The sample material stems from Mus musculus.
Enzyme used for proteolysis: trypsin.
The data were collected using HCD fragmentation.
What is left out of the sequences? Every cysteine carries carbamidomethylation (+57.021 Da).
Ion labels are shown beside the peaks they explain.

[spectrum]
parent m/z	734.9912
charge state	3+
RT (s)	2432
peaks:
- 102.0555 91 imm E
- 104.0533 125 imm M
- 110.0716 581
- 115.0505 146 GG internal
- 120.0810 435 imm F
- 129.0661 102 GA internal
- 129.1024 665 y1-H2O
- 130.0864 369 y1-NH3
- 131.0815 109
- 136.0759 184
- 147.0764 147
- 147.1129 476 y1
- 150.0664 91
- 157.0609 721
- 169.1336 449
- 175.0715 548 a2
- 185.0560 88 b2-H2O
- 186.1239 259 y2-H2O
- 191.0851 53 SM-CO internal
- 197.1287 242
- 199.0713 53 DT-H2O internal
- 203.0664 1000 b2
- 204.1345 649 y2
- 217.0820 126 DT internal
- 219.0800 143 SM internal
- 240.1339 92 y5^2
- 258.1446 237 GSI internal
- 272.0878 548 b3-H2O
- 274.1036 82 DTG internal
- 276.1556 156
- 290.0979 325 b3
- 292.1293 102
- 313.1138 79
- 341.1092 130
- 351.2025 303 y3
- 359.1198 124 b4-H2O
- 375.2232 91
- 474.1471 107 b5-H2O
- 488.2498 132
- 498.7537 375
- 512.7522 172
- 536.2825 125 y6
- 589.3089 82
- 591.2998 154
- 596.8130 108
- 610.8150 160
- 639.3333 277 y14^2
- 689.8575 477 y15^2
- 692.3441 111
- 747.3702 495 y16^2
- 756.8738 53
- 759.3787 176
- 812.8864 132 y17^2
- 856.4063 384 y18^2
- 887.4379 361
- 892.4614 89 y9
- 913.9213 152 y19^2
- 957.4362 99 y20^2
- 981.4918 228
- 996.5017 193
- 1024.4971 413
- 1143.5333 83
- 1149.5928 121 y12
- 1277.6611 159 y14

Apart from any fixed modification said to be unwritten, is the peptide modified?
No modifications to list.

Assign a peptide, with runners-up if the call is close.
SDSSDSMDTGAGSIREAGGAFGK
P(correct): 99%